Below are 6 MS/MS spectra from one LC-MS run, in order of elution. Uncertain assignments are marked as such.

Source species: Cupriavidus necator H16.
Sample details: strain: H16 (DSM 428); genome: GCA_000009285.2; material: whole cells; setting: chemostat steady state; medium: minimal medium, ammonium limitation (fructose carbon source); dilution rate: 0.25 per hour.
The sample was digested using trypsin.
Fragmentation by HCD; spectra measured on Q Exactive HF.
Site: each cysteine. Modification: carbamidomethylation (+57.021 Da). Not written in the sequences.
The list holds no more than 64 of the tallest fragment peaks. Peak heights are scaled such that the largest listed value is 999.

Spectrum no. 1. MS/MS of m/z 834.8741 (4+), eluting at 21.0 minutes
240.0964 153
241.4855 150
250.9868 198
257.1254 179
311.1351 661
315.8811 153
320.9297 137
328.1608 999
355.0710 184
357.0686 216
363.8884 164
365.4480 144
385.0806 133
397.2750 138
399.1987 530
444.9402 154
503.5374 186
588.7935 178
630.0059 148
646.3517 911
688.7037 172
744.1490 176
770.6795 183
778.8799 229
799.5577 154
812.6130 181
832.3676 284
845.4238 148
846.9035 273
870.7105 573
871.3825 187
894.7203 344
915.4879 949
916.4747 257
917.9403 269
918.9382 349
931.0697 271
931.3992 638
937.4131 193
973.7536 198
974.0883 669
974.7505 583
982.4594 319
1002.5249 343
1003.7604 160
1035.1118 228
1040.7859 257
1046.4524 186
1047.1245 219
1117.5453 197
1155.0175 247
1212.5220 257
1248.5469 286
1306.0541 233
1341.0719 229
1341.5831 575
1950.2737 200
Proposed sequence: AQQAQQADADCNAEAAHATEHDSPATPVSTSR as its M+1 isotope
Reliability: 0.90
Other contenders: none close
Bond coverage: 14 of 31; Taxon: Cupriavidus necator
Interpreted peaks:
240.0964 153 ?
241.4855 150 ?
250.9868 198 ?
257.1254 179 QQ internal
311.1351 661 b3-NH3+
315.8811 153 ?
320.9297 137 ?
328.1608 999 b3+
355.0710 184 ?
357.0686 216 ?
363.8884 164 ?
365.4480 144 ?
385.0806 133 ?
397.2750 138 ?
399.1987 530 b4+
444.9402 154 ?
503.5374 186 ?
588.7935 178 ?
630.0059 148 ?
646.3517 911 y6+
688.7037 172 ?
744.1490 176 ?
770.6795 183 ?
778.8799 229 ?
799.5577 154 ?
812.6130 181 ?
832.3676 284 y24+++
845.4238 148 ?
846.9035 273 y16++
870.7105 573 y25+++
871.3825 187 ?
894.7203 344 ?
915.4879 949 y9+
916.4747 257 ?
917.9403 269 y18++
918.9382 349 ?
931.0697 271 ?
931.3992 638 ?
937.4131 193 ?
973.7536 198 ?
974.0883 669 ?
974.7505 583 ?
982.4594 319 y19++
1002.5249 343 y10+
1003.7604 160 ?
1035.1118 228 ?
1040.7859 257 ?
1046.4524 186 ?
1047.1245 219 ?
1117.5453 197 y11+
1155.0175 247 y22++
1212.5220 257 y23++
1248.5469 286 ?
1306.0541 233 ?
1341.0719 229 y26++
1341.5831 575 y26++ M+1
1950.2737 200 ?

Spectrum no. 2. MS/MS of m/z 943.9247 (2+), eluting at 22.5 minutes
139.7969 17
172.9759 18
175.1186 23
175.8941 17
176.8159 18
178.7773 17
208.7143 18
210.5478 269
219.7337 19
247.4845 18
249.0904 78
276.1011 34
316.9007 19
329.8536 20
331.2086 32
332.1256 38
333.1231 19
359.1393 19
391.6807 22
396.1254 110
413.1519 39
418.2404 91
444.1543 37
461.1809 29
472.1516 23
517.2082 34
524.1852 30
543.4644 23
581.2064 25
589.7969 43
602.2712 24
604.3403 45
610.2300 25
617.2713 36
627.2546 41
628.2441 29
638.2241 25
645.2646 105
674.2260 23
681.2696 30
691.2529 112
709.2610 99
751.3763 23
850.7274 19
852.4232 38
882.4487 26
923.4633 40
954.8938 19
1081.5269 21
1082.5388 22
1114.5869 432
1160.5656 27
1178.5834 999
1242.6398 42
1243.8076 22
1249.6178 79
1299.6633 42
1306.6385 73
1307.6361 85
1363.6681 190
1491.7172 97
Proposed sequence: MTM[+31.9898]QGGAPGTATM[+15.9949]SVSGVR
Reliability: 0.50
Other contenders: M[+31.9898]TMQGGAPGTATM[+15.9949]SVSGVR (0.35)
Positional isomers that this scan does not fully resolve.
Taxon: Cupriavidus necator
Interpreted peaks, assuming the first:
139.7969 17 ?
172.9759 18 ?
175.1186 23 y1+
175.8941 17 ?
176.8159 18 ?
178.7773 17 ?
208.7143 18 ?
210.5478 269 ?
219.7337 19 ?
247.4845 18 ?
249.0904 78 TM[+15.9949] internal
276.1011 34 ?
316.9007 19 ?
329.8536 20 ?
331.2086 32 y3+
332.1256 38 ?
333.1231 19 ?
359.1393 19 ?
391.6807 22 ?
396.1254 110 b3+
413.1519 39 ?
418.2404 91 y4+
444.1543 37 ?
461.1809 29 ?
472.1516 23 ?
517.2082 34 ?
524.1852 30 b4+
543.4644 23 ?
581.2064 25 b5+
589.7969 43 y12++
602.2712 24 ?
604.3403 45 y6+
610.2300 25 a6+
617.2713 36 ?
627.2546 41 ?
628.2441 29 ?
638.2241 25 b6+
645.2646 105 ?
674.2260 23 ?
681.2696 30 a7+
691.2529 112 b7-H2O+
709.2610 99 b7+
751.3763 23 y7+
850.7274 19 ?
852.4232 38 y8+
882.4487 26 ?
923.4633 40 y9+
954.8938 19 ?
1081.5269 21 y11+
1082.5388 22 y11+ M+1
1114.5869 432 y12-CH4SO+
1160.5656 27 y12-H2O+
1178.5834 999 y12+
1242.6398 42 y14-CH4SO+
1243.8076 22 ?
1249.6178 79 y13+
1299.6633 42 y15-CH4SO+
1306.6385 73 y14+
1307.6361 85 y14+ M+1
1363.6681 190 y15+
1491.7172 97 y16+

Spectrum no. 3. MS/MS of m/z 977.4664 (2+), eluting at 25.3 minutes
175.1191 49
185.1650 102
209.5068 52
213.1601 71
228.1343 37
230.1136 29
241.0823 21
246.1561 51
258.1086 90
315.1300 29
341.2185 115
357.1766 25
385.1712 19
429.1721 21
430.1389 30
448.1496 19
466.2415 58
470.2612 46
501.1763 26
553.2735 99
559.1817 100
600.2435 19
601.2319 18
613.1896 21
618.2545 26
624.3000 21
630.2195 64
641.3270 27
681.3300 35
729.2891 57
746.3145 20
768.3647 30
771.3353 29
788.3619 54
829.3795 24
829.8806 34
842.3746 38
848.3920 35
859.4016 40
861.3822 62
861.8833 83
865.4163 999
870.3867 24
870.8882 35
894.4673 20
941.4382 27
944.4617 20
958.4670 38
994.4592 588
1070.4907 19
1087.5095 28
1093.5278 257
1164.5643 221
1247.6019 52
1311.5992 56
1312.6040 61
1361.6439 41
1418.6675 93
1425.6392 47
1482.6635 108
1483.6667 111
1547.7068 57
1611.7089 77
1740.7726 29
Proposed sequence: IVQEGNM[+15.9949]AVEPSQSGYAR as its M+2 isotope
Reliability: 0.99
Other contenders: none close
Bond coverage: 15 of 17; Taxon: Cupriavidus necator
Interpreted peaks:
175.1191 49 y1+
185.1650 102 a2+
209.5068 52 ?
213.1601 71 b2+
228.1343 37 VQ internal
230.1136 29 QE-CO internal
241.0823 21 ?
246.1561 51 y2+
258.1086 90 QE internal
315.1300 29 QEG internal
341.2185 115 b3+
357.1766 25 VQE internal
385.1712 19 ?
429.1721 21 QEGN internal
430.1389 30 ?
448.1496 19 EGNM[+15.9949] internal
466.2415 58 y4+
470.2612 46 b4+
501.1763 26 ?
553.2735 99 y5+
559.1817 100 ?
600.2435 19 ?
601.2319 18 ?
613.1896 21 ?
618.2545 26 ?
624.3000 21 b6-NH3+
630.2195 64 ?
641.3270 27 b6+
681.3300 35 y6+
729.2891 57 ?
746.3145 20 ?
768.3647 30 y7+
771.3353 29 b7-NH3+
788.3619 54 b7+
829.3795 24 ?
829.8806 34 ?
842.3746 38 b8-NH3+
848.3920 35 y8-NH3+
859.4016 40 b8+
861.3822 62 y16-H2O++
861.8833 83 y16-H2O++ M+1
865.4163 999 y8+
870.3867 24 y16++
870.8882 35 y16++ M+1
894.4673 20 b9-CH4SO+
941.4382 27 b9-NH3+
944.4617 20 prec-CH4SO++
958.4670 38 b9+
994.4592 588 y9+
1070.4907 19 b10-NH3+
1087.5095 28 b10+
1093.5278 257 y10+
1164.5643 221 y11+
1247.6019 52 y12-CH4SO+
1311.5992 56 y12+
1312.6040 61 y12+ M+1
1361.6439 41 y13-CH4SO+
1418.6675 93 y14-CH4SO+
1425.6392 47 y13+
1482.6635 108 y14+
1483.6667 111 y14+ M+1
1547.7068 57 y15-CH4SO+
1611.7089 77 y15+
1740.7726 29 ?

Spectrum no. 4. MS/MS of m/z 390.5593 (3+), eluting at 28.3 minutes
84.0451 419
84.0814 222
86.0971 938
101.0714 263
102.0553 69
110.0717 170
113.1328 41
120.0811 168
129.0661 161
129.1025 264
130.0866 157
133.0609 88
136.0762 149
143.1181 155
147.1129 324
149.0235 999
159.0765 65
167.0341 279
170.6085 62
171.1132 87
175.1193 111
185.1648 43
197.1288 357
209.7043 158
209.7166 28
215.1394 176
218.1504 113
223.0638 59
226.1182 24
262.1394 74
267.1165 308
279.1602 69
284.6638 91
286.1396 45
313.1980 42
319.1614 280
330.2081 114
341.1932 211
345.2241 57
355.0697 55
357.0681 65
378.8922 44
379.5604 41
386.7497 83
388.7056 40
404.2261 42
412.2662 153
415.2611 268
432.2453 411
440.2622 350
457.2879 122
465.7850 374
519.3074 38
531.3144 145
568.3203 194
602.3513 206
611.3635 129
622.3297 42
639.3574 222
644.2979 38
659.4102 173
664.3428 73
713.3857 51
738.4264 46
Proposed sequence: [+26.0157]-RGTVQAVLGDK
Reliability: 0.60
Other contenders: none close
Interpreted peaks:
84.0451 419 immonium Q-NH3
84.0814 222 immonium K-NH3
86.0971 938 immonium L/I
101.0714 263 immonium Q
102.0553 69 ?
110.0717 170 ?
113.1328 41 ?
120.0811 168 ?
129.0661 161 ?
129.1025 264 y1-H2O+
130.0866 157 y1-NH3+
133.0609 88 ?
136.0762 149 ?
143.1181 155 ?
147.1129 324 y1+
149.0235 999 ?
159.0765 65 ?
167.0341 279 ?
170.6085 62 ?
171.1132 87 ?
175.1193 111 ?
185.1648 43 ?
197.1288 357 ?
209.7043 158 ?
209.7166 28 ?
215.1394 176 ?
218.1504 113 ?
223.0638 59 ?
226.1182 24 ?
262.1394 74 y2+
267.1165 308 ?
279.1602 69 ?
284.6638 91 b5++
286.1396 45 LGD internal
313.1980 42 a3+
319.1614 280 y3+
330.2081 114 ?
341.1932 211 b3+
345.2241 57 ?
355.0697 55 ?
357.0681 65 ?
378.8922 44 ?
379.5604 41 ?
386.7497 83 ?
388.7056 40 ?
404.2261 42 ?
412.2662 153 a4+
415.2611 268 ?
432.2453 411 y4+
440.2622 350 b4+
457.2879 122 ?
465.7850 374 ?
519.3074 38 ?
531.3144 145 y5+
568.3203 194 b5+
602.3513 206 y6+
611.3635 129 a6+
622.3297 42 b6-NH3+
639.3574 222 b6+
644.2979 38 ?
659.4102 173 ?
664.3428 73 ?
713.3857 51 y7-NH3+
738.4264 46 b7+

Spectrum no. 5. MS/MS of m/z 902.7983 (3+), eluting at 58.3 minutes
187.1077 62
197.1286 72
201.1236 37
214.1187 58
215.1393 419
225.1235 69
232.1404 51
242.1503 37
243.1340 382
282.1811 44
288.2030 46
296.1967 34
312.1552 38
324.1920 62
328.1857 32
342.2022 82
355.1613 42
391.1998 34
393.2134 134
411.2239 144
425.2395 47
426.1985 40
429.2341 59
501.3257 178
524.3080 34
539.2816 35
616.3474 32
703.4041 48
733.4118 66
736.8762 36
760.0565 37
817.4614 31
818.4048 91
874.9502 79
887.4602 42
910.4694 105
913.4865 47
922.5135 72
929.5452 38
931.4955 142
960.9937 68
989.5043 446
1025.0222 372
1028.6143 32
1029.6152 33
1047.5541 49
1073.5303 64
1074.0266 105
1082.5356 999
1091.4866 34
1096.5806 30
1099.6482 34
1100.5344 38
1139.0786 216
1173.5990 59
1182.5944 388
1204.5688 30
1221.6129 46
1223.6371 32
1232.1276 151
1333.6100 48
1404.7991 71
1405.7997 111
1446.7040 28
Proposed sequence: EIVSLN[+0.9840]AGTALYAANVADSVEDGIRR as its M+1 isotope
Reliability: 0.90
Other contenders: none close
Bond coverage: 14 of 25; Taxon: Cupriavidus necator
Interpreted peaks:
187.1077 62 VS internal
197.1286 72 ?
201.1236 37 SL internal
214.1187 58 NV internal
215.1393 419 a2+
225.1235 69 b2-H2O+
232.1404 51 ?
242.1503 37 ?
243.1340 382 b2+
282.1811 44 ?
288.2030 46 ?
296.1967 34 ?
312.1552 38 ?
324.1920 62 b3-H2O+
328.1857 32 ?
342.2022 82 b3+
355.1613 42 ?
391.1998 34 ?
393.2134 134 ?
411.2239 144 b4-H2O+
425.2395 47 ?
426.1985 40 ?
429.2341 59 b4+
501.3257 178 y4+
524.3080 34 b5-H2O+
539.2816 35 ?
616.3474 32 y5+
703.4041 48 ?
733.4118 66 ?
736.8762 36 y14++
760.0565 37 ?
817.4614 31 ?
818.4048 91 y15++
874.9502 79 y16++
887.4602 42 ?
910.4694 105 y17++
913.4865 47 y8-H2O+
922.5135 72 ?
929.5452 38 ?
931.4955 142 y8+
960.9937 68 y18++
989.5043 446 y19++
1025.0222 372 y20++
1028.6143 32 ?
1029.6152 33 ?
1047.5541 49 ?
1073.5303 64 y21-H2O++
1074.0266 105 y21-NH3++
1082.5356 999 y21++
1091.4866 34 ?
1096.5806 30 ?
1099.6482 34 ?
1100.5344 38 y10-NH3+
1139.0786 216 y22++
1173.5990 59 ?
1182.5944 388 y23++
1204.5688 30 ?
1221.6129 46 ?
1223.6371 32 ?
1232.1276 151 y24++
1333.6100 48 ?
1404.7991 71 ?
1405.7997 111 ?
1446.7040 28 ?

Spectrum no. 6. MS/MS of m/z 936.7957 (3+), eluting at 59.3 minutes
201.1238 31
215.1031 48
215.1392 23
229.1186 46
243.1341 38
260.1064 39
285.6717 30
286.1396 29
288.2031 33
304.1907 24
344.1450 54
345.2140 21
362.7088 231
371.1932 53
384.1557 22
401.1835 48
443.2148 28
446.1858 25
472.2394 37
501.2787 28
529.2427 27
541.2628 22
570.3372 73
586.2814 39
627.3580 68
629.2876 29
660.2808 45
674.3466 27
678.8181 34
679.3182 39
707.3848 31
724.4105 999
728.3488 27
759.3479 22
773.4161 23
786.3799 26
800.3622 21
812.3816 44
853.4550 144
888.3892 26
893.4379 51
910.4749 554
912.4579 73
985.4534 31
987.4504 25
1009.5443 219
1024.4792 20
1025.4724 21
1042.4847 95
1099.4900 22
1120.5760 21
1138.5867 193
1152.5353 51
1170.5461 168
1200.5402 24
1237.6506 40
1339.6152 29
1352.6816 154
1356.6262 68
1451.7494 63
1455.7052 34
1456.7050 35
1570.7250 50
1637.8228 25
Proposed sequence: IEQTGGPEVMQWVDVEVGEPGPGQLR as its M+1 isotope
Reliability: 0.99
Other contenders: none close
Bond coverage: 18 of 25; Taxon: Cupriavidus necator
Interpreted peaks:
201.1238 31 EV-CO internal
215.1031 48 VD internal
215.1392 23 a2+
229.1186 46 EV internal
243.1341 38 b2+
260.1064 39 MQ internal
285.6717 30 y5++
286.1396 29 EVG internal
288.2031 33 y2+
304.1907 24 ?
344.1450 54 DVE internal
345.2140 21 ?
362.7088 231 y7++
371.1932 53 b3+
384.1557 22 ?
401.1835 48 WVD internal
443.2148 28 VDVE internal
446.1858 25 MQW internal
472.2394 37 b4+
501.2787 28 ?
529.2427 27 QWVD internal
541.2628 22 ?
570.3372 73 y5+
586.2814 39 b6+
627.3580 68 y6+
629.2876 29 ?
660.2808 45 ?
674.3466 27 ?
678.8181 34 ?
679.3182 39 ?
707.3848 31 y7-NH3+
724.4105 999 y7+
728.3488 27 ?
759.3479 22 ?
773.4161 23 ?
786.3799 26 ?
800.3622 21 ?
812.3816 44 b8+
853.4550 144 y8+
888.3892 26 ?
893.4379 51 b9-H2O+
910.4749 554 y9+
912.4579 73 ?
985.4534 31 ?
987.4504 25 ?
1009.5443 219 y10+
1024.4792 20 b10-H2O+
1025.4724 21 ?
1042.4847 95 b10+
1099.4900 22 ?
1120.5760 21 y11-H2O+
1138.5867 193 y11+
1152.5353 51 b11-H2O+
1170.5461 168 b11+
1200.5402 24 ?
1237.6506 40 y12+
1339.6152 29 ?
1352.6816 154 y13+
1356.6262 68 b12+
1451.7494 63 y14+
1455.7052 34 b13+
1456.7050 35 b13+ M+1
1570.7250 50 b14+
1637.8228 25 y15+